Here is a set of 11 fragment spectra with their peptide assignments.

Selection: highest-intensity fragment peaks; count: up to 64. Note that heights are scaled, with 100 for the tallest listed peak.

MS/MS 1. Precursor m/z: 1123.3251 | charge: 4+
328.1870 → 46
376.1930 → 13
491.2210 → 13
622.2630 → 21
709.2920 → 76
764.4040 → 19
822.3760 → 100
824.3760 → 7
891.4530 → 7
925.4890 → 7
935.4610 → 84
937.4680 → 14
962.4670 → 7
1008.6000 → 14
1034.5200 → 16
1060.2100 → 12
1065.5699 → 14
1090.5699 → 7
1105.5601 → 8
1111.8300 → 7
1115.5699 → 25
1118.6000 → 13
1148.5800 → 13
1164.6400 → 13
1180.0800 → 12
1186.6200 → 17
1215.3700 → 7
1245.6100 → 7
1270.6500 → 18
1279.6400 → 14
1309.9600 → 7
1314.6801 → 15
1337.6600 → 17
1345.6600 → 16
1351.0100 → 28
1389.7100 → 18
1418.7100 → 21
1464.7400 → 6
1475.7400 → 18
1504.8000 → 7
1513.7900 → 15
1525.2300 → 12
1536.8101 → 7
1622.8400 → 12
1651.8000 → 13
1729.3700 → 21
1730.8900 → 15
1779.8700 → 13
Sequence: VDLLNQEIEFLKVLYDAEISQIHQSVTDTNVILSMDNSR
Match confidence: 90%
Mass error: +0.6 ppm
Intensity explained: 51%
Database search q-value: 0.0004
From protein: Keratin, type II cytoskeletal 2 epidermal (KRT2, P35908)
Observed mass: 4489.271 Da
Assigned peaks: y7 = 822.3760, y8 = 935.4610, y6 = 709.2920, b3 = 328.1870, y5 = 622.2630, y9 = 1034.5200, b11 = 1314.6801, y23 2+ = 1279.6400, y3 = 376.1930, y4 = 491.2210, y10 = 1148.5800, y15 = 1651.8000, y16 = 1779.8700, b8 = 925.4890, b26-NH3 2+ = 1504.8000

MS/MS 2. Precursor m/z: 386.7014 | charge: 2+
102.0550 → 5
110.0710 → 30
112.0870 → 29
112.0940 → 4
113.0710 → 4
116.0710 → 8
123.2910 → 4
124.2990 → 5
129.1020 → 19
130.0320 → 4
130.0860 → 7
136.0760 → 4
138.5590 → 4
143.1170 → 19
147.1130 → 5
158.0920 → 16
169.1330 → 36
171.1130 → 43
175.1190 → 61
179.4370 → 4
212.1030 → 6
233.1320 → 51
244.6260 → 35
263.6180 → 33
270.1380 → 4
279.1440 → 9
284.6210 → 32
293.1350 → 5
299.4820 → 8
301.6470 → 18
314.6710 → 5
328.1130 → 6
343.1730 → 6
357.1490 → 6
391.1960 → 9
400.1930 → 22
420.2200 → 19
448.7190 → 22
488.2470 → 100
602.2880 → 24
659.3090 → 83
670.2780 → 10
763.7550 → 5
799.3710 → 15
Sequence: LGNPTDR
Match confidence: 99%
Mass error: +0.9 ppm
Intensity explained: 53%
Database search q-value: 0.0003
From protein: Vesicle-associated membrane protein-associated protein B (Vapb, Q9QY76)
Observed mass: 771.388 Da
Assigned peaks: y4 = 488.2470, y6 = 659.3090, y1 = 175.1190, b2 = 171.1130, y4 2+ = 244.6260, imm R-NH3 = 112.0870, y5 = 602.2880, a2 = 143.1170, y5 2+ = 301.6470, y1-NH3 = 158.0920, y3 = 391.1960, internal-NP = 212.1030, y5-NH3 2+ = 293.1350

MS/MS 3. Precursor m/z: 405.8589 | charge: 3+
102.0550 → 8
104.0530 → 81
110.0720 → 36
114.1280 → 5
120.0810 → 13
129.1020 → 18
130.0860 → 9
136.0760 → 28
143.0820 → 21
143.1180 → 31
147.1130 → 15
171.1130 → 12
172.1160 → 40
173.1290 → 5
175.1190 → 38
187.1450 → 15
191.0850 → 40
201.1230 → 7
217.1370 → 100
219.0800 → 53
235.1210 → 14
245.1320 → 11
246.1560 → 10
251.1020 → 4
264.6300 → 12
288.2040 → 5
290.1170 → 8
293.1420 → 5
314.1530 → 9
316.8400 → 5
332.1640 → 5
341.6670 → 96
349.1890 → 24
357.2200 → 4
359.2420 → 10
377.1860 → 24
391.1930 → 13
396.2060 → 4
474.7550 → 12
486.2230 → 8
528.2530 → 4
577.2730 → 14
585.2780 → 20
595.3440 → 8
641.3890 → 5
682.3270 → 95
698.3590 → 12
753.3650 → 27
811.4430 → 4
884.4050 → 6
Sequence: MLSMAPGHTDR
Match confidence: 99%
Mass error: +1.0 ppm
Intensity explained: 67%
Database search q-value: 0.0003
From protein: Echinoderm microtubule-associated protein-like 5 (Eml5, Q8BQM8)
Observed mass: 1214.555 Da
Assigned peaks: a2 = 217.1370, y6 2+ = 341.6670, y6 = 682.3270, imm M = 104.0530, internal-SM = 219.0800, internal-SM-CO = 191.0850, y1 = 175.1190, imm H = 110.0720, y7 = 753.3650, y7 2+ = 377.1860, y5 = 585.2780, y3 = 391.1930, y4 2+ = 264.6300, b2 = 245.1320, b3-H2O = 314.1530, internal-SMA = 290.1170, y9 2+ = 486.2230, internal-LS = 201.1230, y8 = 884.4050, internal-LS-CO = 173.1290, y5 2+ = 293.1420, b3 = 332.1640, y4 = 528.2530

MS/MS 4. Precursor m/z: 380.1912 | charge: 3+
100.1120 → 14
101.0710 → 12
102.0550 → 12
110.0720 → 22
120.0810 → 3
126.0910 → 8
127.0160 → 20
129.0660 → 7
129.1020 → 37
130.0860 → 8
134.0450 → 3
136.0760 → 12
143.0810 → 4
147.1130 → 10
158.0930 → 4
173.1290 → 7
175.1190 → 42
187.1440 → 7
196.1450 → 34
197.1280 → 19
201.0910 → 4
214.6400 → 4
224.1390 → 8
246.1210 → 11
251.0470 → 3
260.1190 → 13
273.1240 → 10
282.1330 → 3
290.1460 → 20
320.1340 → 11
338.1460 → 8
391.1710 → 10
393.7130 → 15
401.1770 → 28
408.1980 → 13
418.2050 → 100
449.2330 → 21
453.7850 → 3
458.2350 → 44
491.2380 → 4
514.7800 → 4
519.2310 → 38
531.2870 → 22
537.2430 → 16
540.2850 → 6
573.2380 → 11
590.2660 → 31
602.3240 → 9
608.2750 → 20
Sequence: EAHAQALQDR
Match confidence: 99%
Mass error: -0.8 ppm
Intensity explained: 57%
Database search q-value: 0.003
From protein: Rootletin (Crocc, Q8CJ40)
Observed mass: 1137.552 Da
Assigned peaks: y3 = 418.2050, y1 = 175.1190, b5-H2O = 519.2310, b6-H2O = 590.2660, y3-NH3 = 401.1770, imm H = 110.0720, y4 = 531.2870, y2 = 290.1460, b6 = 608.2750, b5 = 537.2430, b5-H2O 2+ = 260.1190, internal-AHAQ = 408.1980, imm Q = 101.0710, a1 = 102.0550, b3-H2O = 320.1340, y2-NH3 = 273.1240, b4-H2O = 391.1710, y5 = 602.3240, b3 = 338.1460, y1-NH3 = 158.0930, b2 = 201.0910

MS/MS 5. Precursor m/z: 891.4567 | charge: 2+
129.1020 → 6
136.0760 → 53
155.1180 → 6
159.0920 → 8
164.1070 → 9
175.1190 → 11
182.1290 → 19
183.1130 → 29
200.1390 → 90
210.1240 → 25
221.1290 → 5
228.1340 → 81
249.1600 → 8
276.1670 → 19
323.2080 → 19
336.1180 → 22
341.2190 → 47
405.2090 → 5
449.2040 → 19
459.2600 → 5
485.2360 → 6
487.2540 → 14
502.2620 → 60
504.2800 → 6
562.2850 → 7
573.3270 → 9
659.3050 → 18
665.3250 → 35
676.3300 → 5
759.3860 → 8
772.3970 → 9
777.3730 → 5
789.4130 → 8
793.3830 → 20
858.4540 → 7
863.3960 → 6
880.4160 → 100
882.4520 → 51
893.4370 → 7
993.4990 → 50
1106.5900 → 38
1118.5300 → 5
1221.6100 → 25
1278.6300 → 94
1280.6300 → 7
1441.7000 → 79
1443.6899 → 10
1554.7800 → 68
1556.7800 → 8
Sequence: QVLYGDLLSQYPETR
Match confidence: 99%
Mass error: -0.4 ppm
Intensity explained: 86%
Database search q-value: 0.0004
From protein: Voltage-gated potassium channel regulatory subunit KCNF1 (Kcnf1, Q7TSH7)
Observed mass: 1780.899 Da
Assigned peaks: y7 = 880.4160, y11 = 1278.6300, a2 = 200.1390, b2 = 228.1340, y12 = 1441.7000, y13 = 1554.7800, y4 = 502.2620, imm Y = 136.0760, precursor-H2O 2+ = 882.4520, y8 = 993.4990, b3 = 341.2190, y9 = 1106.5900, y5 = 665.3250, b2-H2O = 210.1240, y10 = 1221.6100, internal-YGD = 336.1180, y6 = 793.3830, y2 = 276.1670, b3-H2O = 323.2080, internal-LYGD = 449.2040, b6-NH3 = 659.3050, b4-NH3 = 487.2540, y1 = 175.1190, b7 = 789.4130, y4-NH3 = 485.2360, b4 = 504.2800, y7-NH3 = 863.3960, y3 = 405.2090, b6 = 676.3300

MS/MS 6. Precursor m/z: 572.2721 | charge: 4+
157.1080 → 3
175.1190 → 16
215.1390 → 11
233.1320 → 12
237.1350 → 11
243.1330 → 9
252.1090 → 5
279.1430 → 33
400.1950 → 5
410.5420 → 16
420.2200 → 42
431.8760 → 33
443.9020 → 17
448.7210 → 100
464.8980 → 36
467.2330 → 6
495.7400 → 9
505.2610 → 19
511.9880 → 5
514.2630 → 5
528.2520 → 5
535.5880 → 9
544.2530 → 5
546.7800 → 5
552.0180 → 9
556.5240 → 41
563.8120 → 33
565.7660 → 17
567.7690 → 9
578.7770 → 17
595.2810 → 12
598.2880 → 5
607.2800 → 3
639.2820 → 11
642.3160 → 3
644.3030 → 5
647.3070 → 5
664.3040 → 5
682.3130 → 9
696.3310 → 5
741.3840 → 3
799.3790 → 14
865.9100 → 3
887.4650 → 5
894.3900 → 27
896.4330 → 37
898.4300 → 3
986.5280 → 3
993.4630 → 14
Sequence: LENHTSPDVHM[Oxidation]LPGGGAHGSTR
Match confidence: 99%
Mass error: -0.6 ppm
Intensity explained: 73%
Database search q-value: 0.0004
From protein: Potassium voltage-gated channel subfamily B member 1 (Kcnb1, Q03717)
Observed mass: 2285.059 Da
Assigned peaks: y10 2+ = 448.7210, y4 = 420.2200, y10 = 896.4330, y14 3+ = 464.8980, y5 2+ = 279.1430, y13 3+ = 431.8760, b8 = 894.3900, y11 2+ = 505.2610, b10 2+ = 565.7660, y12 2+ = 578.7770, y1 = 175.1190, y9 = 799.3790, b9 = 993.4630, b5 = 595.2810, a2 = 215.1390, internal-VH = 237.1350, b11 2+ = 639.2820, b2 = 243.1330, y16 3+ = 535.5880, precursor-H2O 4+ = 567.7690, b6 = 682.3130, internal-NH = 252.1090, y9 2+ = 400.1950, y12-CH4SO 2+ = 546.7800, y18 3+ = 598.2880, y13 2+ = 647.3070, b6-H2O = 664.3040, y1-H2O = 157.1080

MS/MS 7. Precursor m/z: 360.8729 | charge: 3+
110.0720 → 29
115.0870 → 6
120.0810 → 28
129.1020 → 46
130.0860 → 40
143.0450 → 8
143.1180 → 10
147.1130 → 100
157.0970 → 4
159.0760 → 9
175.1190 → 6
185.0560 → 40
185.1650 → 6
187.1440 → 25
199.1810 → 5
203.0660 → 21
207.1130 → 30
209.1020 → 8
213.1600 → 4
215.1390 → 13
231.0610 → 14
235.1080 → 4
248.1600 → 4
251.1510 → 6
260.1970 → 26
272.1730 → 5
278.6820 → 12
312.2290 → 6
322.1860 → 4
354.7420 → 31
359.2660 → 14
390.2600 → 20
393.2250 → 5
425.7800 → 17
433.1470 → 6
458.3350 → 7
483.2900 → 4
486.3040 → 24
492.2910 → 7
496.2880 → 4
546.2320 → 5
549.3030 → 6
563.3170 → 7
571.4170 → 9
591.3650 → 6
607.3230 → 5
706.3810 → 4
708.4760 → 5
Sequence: DDAAHLVVLK
Match confidence: 99%
Mass error: -0.6 ppm
Intensity explained: 60%
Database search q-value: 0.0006
From protein: Cerebral cavernous malformations protein 2 homolog (Ccm2, Q8K2Y9)
Observed mass: 1079.597 Da
Assigned peaks: y1 = 147.1130, y1-H2O = 129.1020, y1-NH3 = 130.0860, y6 2+ = 354.7420, imm H = 110.0720, y2 = 260.1970, a2 = 203.0660, y7 2+ = 390.2600, y8 2+ = 425.7800, b2 = 231.0610, y3 = 359.2660, y5 = 571.4170, internal-AH = 209.1020, y4 = 458.3350, internal-LV-CO = 185.1650, internal-HL = 251.1510, internal-LVV = 312.2290, internal-AAHL = 393.2250, y6 = 708.4760, internal-LV = 213.1600, internal-AHL = 322.1860, y9 2+ = 483.2900

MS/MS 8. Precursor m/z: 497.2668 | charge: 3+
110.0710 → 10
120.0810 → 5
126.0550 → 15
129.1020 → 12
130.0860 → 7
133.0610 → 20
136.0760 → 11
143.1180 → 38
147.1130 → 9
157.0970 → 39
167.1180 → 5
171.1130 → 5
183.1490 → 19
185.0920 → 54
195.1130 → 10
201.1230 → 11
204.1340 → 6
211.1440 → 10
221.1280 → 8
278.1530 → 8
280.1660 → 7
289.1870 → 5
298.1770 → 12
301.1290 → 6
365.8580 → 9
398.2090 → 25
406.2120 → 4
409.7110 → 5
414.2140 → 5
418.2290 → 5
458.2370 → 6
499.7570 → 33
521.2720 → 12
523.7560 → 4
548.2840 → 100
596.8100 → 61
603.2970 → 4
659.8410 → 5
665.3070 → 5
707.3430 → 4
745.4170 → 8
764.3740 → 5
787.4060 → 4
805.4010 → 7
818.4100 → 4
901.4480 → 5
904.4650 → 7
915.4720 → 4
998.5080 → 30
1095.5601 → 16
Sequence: SPLPPPSASHLQMK
Match confidence: 99%
Mass error: +1.8 ppm
Intensity explained: 67%
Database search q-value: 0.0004
From protein: Potassium voltage-gated channel subfamily B member 2 (Kcnb2, A6H8H5)
Observed mass: 1488.779 Da
Assigned peaks: y10 2+ = 548.2840, y11 2+ = 596.8100, b2 = 185.0920, a2 = 157.0970, y9 2+ = 499.7570, y9 = 998.5080, y11 3+ = 398.2090, internal-PL-CO = 183.1490, y10 = 1095.5601, y1-H2O = 129.1020, b3 = 298.1770, imm H = 110.0710, internal-PP = 195.1130, internal-PL = 211.1440, y1 = 147.1130, y2 = 278.1530, y1-NH3 = 130.0860, b3-H2O = 280.1660, internal-PP-CO = 167.1180, y8 = 901.4480, y3 = 406.2120

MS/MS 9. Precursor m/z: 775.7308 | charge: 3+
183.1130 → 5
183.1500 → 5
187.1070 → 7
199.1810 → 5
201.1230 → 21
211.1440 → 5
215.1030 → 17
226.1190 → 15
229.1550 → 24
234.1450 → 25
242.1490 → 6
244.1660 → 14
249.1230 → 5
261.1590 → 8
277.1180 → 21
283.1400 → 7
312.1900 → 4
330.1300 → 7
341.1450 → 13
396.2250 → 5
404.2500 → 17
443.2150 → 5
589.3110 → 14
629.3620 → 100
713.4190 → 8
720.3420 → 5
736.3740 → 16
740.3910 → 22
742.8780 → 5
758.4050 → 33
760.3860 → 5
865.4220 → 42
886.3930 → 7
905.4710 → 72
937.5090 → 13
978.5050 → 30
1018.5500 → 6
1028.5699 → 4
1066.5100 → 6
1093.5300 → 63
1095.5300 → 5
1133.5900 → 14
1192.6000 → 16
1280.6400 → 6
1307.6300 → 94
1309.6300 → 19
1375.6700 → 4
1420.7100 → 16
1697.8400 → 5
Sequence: [Gln->pyro-Glu]-QLVQHFEIDVDIFEPQGISK
Match confidence: 99%
Mass error: +0.7 ppm
Intensity explained: 81%
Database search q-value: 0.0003
From protein: Inter-alpha-trypsin inhibitor heavy chain H1 (Itih1, Q61702)
Observed mass: 2324.171 Da
Assigned peaks: y6 = 629.3620, b11 = 1307.6300, y8 = 905.4710, b9 = 1093.5300, b7 = 865.4220, y7 = 758.4050, b8 = 978.5050, y2 = 234.1450, y7-H2O = 740.3910, internal-IS = 201.1230, internal-FE = 277.1180, internal-DV = 215.1030, y4 = 404.2500, b6 = 736.3740, b10 = 1192.6000, b12 = 1420.7100, internal-PQ = 226.1190, b5 = 589.3110, y10 = 1133.5900, internal-IF = 261.1590, internal-DV-CO = 187.1070, internal-PQG = 283.1400, internal-DVD = 330.1300, y9 = 1018.5500, internal-IS-H2O = 183.1130, internal-FE-CO = 249.1230, internal-PQGI = 396.2250, internal-IDVD = 443.2150

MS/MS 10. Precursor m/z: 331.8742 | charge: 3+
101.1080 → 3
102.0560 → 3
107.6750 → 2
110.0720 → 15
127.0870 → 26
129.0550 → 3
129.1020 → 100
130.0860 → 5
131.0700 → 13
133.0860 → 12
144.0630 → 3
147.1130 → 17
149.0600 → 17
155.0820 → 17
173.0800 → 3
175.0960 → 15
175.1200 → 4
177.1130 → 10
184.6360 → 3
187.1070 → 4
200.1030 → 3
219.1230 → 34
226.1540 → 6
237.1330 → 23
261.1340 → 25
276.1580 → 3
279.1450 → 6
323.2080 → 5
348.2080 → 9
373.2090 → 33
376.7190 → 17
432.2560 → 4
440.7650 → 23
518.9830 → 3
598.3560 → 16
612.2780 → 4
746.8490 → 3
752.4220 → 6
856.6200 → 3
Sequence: IKGPPKPEK
Match confidence: 99%
Mass error: -1.1 ppm
Intensity explained: 50%
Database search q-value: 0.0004
From protein: Ryanodine receptor 3 (Ryr3, A2AGL3)
Observed mass: 992.601 Da
Assigned peaks: y1-H2O = 129.1020, y3 = 373.2090, y8 2+ = 440.7650, y1 = 147.1130, y7 2+ = 376.7190, y5 = 598.3560, y6 2+ = 348.2080, y7 = 752.4220, y1-NH3 = 130.0860, internal-PPK = 323.2080, y3 2+ = 187.1070, y8-NH3 2+ = 432.2560, imm K = 101.1080, imm E = 102.0560, y2 = 276.1580

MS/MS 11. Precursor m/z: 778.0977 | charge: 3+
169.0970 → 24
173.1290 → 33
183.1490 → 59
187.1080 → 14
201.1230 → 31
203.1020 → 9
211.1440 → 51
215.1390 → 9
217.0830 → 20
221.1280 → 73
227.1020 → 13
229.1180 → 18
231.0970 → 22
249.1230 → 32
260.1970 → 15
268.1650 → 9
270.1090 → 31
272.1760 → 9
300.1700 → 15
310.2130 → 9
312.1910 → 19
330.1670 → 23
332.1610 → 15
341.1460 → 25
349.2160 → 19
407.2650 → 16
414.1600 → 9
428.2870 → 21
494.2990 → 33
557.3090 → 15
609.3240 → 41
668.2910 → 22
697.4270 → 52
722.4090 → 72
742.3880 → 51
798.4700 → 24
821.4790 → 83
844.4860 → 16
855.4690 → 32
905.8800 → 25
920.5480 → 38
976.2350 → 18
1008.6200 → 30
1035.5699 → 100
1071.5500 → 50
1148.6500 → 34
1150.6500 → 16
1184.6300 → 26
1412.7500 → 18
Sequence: IWGSLGQITDLLDVVLDSFIK
Match confidence: 99%
Mass error: -0.6 ppm
Intensity explained: 54%
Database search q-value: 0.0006
From protein: Neurofibromin (Nf1, Q04690)
Observed mass: 2331.271 Da
Assigned peaks: y9 = 1035.5699, y7 = 821.4790, y6 = 722.4090, b7 = 742.3880, b10 = 1071.5500, y5 = 609.3240, y8 = 920.5480, y10 = 1148.6500, internal-SL-CO = 173.1290, y4 = 494.2990, b8 = 855.4690, internal-SL = 201.1230, b11 = 1184.6300, internal-ITD = 330.1670, internal-TD = 217.0830, internal-DL = 229.1180, b13 = 1412.7500, y3 = 407.2650, y2 = 260.1970, b2 = 300.1700, b5 = 557.3090, internal-IT = 215.1390, a2 = 272.1760

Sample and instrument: organism=Mus musculus. Digestion: trypsin. The mass spectrometer was Q Exactive.